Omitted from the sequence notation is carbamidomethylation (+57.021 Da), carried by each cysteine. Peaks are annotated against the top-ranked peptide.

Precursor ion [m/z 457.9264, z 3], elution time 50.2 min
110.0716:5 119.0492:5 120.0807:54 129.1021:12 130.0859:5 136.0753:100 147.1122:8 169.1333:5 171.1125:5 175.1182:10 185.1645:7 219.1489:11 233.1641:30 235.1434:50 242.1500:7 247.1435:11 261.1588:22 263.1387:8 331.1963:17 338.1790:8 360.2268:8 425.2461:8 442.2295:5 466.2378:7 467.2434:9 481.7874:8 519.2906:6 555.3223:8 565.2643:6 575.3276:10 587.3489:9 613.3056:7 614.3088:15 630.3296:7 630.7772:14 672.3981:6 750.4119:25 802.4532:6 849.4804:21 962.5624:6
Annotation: immonium F 120.0807, y1-H2O 129.1021, y1-NH3 130.0859, immonium Y 136.0753, y1 147.1122, int. VF-CO 219.1489, int. FL-CO 233.1641, a2 235.1434, int. VF 247.1435, int. FL 261.1588, b2 263.1387, y3 331.1963, int. VFL 360.2268, y7²⁺ 425.2461, y4-NH3 442.2295, y8²⁺ 481.7874, int. VYKQ 519.2906, y9²⁺ 555.3223, y5 587.3489, y6 750.4119, y7 849.4804, y8 962.5624
Assignment: YVFLVYKQPSK (99%)
PTMs: none
Error: -1.8 ppm
Protein: Uncharacterized protein (100117585, A0A7M7G3Y8)
Location: 143-153
Species: Nasonia vitripennis

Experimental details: The origin of the sample is Nasonia vitripennis. Protease: trypsin. Recorded on Q Exactive HF.